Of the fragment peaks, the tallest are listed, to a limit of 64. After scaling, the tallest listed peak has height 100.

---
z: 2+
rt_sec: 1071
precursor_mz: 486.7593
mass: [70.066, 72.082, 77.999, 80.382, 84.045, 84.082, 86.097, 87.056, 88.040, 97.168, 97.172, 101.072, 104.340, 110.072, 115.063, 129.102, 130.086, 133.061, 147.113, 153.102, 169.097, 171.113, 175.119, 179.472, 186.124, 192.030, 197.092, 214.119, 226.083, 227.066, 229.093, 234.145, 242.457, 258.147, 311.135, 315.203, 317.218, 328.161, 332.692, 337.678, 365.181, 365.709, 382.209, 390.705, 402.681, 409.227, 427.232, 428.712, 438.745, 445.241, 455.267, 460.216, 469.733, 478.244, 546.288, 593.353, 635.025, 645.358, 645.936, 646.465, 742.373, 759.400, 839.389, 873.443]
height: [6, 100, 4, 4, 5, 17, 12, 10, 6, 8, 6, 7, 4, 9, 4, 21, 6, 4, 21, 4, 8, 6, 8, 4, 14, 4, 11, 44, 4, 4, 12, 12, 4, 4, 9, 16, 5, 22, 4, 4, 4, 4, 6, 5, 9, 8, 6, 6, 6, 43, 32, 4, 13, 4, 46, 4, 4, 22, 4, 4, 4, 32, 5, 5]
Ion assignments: 70.07 is immonium P; 72.08 is immonium V; 84.08 is immonium K-NH3; 87.06 is immonium N; 129.10 is y1-H2O; 130.09 is y1-NH3; 147.11 is y1; 186.12 is a2; 197.09 is b2-NH3; 214.12 is b2; 229.09 is internal-NN; 234.15 is y2; 311.14 is b3-NH3; 328.16 is b3; 427.23 is b4; 428.71 is y8-NH3 2+; 445.24 is y4; 478.24 is precursor-NH3 2+; 546.29 is y5; 645.36 is y6; 742.37 is y7-NH3; 759.40 is y7; 873.44 is y8
Call: VNNVTPNSK (confident, 99%)
Theoretical neutral mass: 971.5036 Da; Precursor mass error: +0.5 ppm; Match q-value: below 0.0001; Protein: LD23647p (Dmel\CG5787, Q9VK59); Taxon: Drosophila melanogaster; Measured neutral mass: 971.504 Da; Stretches of unproven order: P6-N7

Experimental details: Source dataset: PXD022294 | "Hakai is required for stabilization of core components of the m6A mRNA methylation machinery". The sample comes from Drosophila melanogaster. Experimental condition: strain: S2R+; material: cells; genotype: control knockdown (lacZ dsRNA). Proteins were proteolysed with trypsin. The fragmentation method was HCD, and the measurements were made on Q Exactive Plus.